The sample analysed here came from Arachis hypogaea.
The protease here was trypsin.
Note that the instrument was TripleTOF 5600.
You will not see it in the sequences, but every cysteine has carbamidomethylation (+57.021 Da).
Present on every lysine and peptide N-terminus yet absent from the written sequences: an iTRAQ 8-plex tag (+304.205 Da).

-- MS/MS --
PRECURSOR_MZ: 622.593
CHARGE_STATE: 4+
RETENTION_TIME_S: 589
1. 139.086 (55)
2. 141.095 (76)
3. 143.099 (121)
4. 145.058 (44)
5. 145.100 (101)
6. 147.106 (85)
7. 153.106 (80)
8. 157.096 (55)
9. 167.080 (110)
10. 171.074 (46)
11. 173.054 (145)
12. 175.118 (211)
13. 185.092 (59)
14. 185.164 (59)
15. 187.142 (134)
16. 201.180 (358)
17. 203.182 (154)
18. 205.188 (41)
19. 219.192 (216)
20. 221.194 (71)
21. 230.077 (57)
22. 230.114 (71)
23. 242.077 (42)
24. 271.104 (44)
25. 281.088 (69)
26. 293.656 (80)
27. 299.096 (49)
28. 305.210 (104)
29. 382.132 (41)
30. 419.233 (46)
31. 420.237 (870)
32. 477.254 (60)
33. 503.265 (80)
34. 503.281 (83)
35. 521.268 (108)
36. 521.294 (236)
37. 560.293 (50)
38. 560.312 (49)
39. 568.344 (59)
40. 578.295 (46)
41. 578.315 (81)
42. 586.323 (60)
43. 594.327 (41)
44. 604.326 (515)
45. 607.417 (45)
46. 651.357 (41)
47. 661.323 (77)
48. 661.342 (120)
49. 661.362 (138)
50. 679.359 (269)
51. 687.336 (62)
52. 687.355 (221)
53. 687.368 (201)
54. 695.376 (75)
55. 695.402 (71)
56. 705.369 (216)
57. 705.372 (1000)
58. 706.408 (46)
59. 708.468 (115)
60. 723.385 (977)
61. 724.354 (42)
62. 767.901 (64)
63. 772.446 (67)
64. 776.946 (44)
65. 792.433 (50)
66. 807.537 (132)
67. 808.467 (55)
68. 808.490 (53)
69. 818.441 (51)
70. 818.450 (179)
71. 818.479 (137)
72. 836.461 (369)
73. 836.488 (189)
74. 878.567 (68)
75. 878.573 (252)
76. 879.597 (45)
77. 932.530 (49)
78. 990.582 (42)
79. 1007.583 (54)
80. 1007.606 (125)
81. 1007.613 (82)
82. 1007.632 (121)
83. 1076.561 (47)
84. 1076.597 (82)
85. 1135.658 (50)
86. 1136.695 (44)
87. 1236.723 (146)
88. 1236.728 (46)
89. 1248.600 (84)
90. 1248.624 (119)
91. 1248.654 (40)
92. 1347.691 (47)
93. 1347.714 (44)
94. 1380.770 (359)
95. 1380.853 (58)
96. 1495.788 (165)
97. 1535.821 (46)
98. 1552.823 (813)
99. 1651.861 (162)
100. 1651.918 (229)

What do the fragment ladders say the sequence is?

The precursor m/z of 622.593 at charge 4+ translates to a neutral mass of 2486.343 Da.

y ladder (C-terminus first), start = water + proton (19.018):
y1 175.118: +156.100 = R
y2 607.417: +432.299 = K(+304.21)
y3 708.468: +101.051 = T
y4 807.537: +99.069 = V
y5 878.573: +71.036 = A
y6 1007.613: +129.040 = E
y7 1135.658: +128.045 = Q
y8 1236.723: +101.065 = T
y10 1380.770: +144.047 = perhaps G + S (order unknown)
y11 1495.788: +115.018 = D
y12 1552.823: +57.035 = G
Mass difference, last y ion to MH+: 934.53 = a gap (residues unknown)

b ions, from the N-terminus, starting at a proton (1.007):
b1 420.237: +419.230 = D with the terminal +304.21
b2 521.294: +101.057 = T
b4 723.385: +202.091 = perhaps A + M, or T + T (order unknown)
b5 836.461: +113.076 = L/I

From b 836.461, y 1552.823 and the neutral mass: 99.07 = V

That gives DT{202.091}LVGD{144.047}TQEAVTKR; these steps do not settle the rest. Any L could be I.

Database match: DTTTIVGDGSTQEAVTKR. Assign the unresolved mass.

Gap 202.091 -> TT (202.095)
Gap 144.047 -> GS (144.053)
Its calculated mass is 2486.344 Da, and the precursor gives 2486.343.

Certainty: near certain, 99%
Fragment assignments: internal VG at 157.10; internal GD at 173.05; y1 at 175.12; internal GDG at 230.08; internal TQ at 230.11; b1 at 420.24; b2-18 at 503.28; b2 at 521.29; y7^2 at 568.34; b3-18 at 604.33; y2 at 607.42; b4-18 at 705.37; y3 at 708.47; b4 at 723.39; y12-18^2 at 767.90; y4 at 807.54; a5 at 808.47; b5-18 at 818.45; b5 at 836.46; y5 at 878.57; y6-17 at 990.58; y6 at 1007.61; y7 at 1135.66; y8 at 1236.72; y10 at 1380.77; y11 at 1495.79; y12-17 at 1535.82; y12 at 1552.82; y13 at 1651.92